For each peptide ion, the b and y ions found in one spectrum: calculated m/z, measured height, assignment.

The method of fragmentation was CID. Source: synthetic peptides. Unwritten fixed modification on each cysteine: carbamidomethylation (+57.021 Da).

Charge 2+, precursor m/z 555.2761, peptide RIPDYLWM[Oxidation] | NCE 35
166.053 23 y_1
270.192 23 b_2
352.133 82 y_2
367.245 2 b_3
379.713 1 b_6²⁺
465.217 22 y_3
472.753 25 b_7²⁺
482.272 8 b_4
628.280 7 y_4
645.336 22 b_5
743.307 3 y_5
758.420 98 b_6
840.360 35 y_6
944.499 100 b_7

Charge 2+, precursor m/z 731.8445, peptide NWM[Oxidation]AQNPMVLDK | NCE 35
262.140 33 y_2
301.130 17 b_2
375.224 83 y_3
408.718 11 y_7²⁺
448.165 39 b_3
472.747 11 y_8²⁺
474.292 33 y_4
508.266 6 y_9²⁺
519.202 56 b_4
581.783 50 y_10²⁺
605.333 17 y_5
647.261 44 b_5
674.823 78 y_11²⁺
702.385 89 y_6
761.304 50 b_6
816.428 61 y_7
858.356 6 b_7
944.487 50 y_8
989.397 22 b_8
1015.524 100 y_9
1088.465 67 b_9
1162.559 89 y_10
1201.549 50 b_10
1316.576 28 b_11

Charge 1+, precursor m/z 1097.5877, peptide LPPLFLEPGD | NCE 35
568.349 10 b_5
681.433 12 b_6
810.476 100 b_7
887.451 4 y_8
907.529 2 b_8
964.550 4 b_9
984.504 4 y_9